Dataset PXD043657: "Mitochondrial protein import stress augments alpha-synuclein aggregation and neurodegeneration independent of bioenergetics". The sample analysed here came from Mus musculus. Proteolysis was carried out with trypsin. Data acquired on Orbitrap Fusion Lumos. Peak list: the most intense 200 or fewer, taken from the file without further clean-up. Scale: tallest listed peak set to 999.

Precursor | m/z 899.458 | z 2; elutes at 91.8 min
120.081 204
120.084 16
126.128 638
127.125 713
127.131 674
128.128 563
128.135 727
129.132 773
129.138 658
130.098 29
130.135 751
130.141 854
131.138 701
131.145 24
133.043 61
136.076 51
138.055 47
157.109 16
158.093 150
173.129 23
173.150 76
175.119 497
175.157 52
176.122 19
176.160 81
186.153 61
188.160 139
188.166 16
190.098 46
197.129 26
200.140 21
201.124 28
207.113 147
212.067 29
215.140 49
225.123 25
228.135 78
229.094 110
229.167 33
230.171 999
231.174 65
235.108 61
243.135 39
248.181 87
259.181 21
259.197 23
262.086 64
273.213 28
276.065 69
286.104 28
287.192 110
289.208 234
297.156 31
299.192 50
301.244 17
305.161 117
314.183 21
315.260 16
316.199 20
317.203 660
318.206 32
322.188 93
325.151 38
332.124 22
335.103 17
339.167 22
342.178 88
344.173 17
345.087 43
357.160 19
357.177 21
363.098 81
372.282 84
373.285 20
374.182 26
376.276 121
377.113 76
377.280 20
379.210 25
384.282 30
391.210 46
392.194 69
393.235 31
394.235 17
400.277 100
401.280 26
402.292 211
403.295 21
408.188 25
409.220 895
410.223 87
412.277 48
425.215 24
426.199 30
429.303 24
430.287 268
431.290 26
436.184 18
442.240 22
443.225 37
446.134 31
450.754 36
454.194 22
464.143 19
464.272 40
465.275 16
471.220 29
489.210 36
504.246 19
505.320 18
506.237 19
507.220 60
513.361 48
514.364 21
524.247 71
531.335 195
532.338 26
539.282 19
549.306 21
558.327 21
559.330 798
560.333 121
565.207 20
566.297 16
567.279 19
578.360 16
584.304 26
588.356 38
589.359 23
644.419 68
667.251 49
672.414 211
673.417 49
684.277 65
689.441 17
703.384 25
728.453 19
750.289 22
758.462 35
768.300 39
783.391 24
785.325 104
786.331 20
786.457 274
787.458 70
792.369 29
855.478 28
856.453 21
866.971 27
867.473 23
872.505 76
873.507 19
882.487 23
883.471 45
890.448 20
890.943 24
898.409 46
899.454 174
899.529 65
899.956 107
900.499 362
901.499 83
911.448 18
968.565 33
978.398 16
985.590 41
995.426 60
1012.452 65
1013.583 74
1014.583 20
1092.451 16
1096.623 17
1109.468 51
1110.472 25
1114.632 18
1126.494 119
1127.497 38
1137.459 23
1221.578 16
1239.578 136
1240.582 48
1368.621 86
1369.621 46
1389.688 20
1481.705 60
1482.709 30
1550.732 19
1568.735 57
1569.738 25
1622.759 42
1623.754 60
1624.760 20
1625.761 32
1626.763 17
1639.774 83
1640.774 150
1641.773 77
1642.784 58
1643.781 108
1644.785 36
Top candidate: (tmt)-SIEINNITC(cam)DSFR (99%)
Formula: C73[13C]4H125N20[15N]O26S; Intensity explained: 80%; Bonds covered: 11 of 12; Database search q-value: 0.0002; Order not shown by the fragments: N6-I7
Ion assignments:
175.119  y1
322.188  y2
409.220  y3
524.247  y4
684.277  y5
785.325  y6
1012.452  y8
1126.494  y9
1239.578  y10
1368.621  y11
1481.705  y12
317.203  b1
430.287  b2
559.330  b3
672.414  b4
786.457  b5
1013.583  b7
1114.632  b8
1389.688  b10
157.109  y1-18
158.093  y1-17
305.161  y2-17
391.210  y3-18
392.194  y3-17
506.237  y4-18
507.220  y4-17
667.251  y5-17
768.300  y6-17
995.426  y8-17
1109.468  y9-17
1221.578  y10-18
412.277  b2-18
882.487  b6-18
883.471  b6-17
1096.623  b8-18
289.208  a1
402.292  a2
531.335  a3
644.419  a4
758.462  a5
985.590  a7
890.448  parent-18(2+)
890.943  parent-17(2+)
899.454  parent(2+)
197.129  internal-IT-18
200.140  internal-IN-28
207.113  internal-SF-28
215.140  internal-IT
225.123  internal-IE-18
228.135  internal-IN
229.094  internal-NN
235.108  internal-SF
243.135  internal-IE
262.086  internal-TC(cam)
276.065  internal-C(cam)D
339.167  internal-EIN-18
342.178  internal-INN
345.087  internal-C(cam)DS-18
357.177  internal-EIN
363.098  internal-C(cam)DS
377.113  internal-TC(cam)D
443.225  internal-NNIT
464.143  internal-TC(cam)DS
471.220  internal-EINN
489.210  internal-NITC(cam)
120.081  immonium F
133.043  immonium C(cam)
230.171  cleaved tag
126.128  tag reporter
127.125  tag reporter
127.131  tag reporter
128.128  tag reporter
128.135  tag reporter
129.132  tag reporter
129.138  tag reporter
130.135  tag reporter
130.141  tag reporter
131.138  tag reporter
131.145  tag reporter
176.122  y1 13C
231.174  cleaved tag 13C
318.206  b1 13C
403.295  a2 13C
410.223  y3 13C
431.290  b2 13C
532.338  a3 13C
560.333  b3 13C
673.417  b4 13C
786.331  y6 13C
787.458  b5 13C
899.956  parent(2+) 13C
1014.583  b7 13C
1110.472  y9-17 13C
1127.497  y9 13C
1240.582  y10 13C
1369.621  y11 13C
1482.709  y12 13C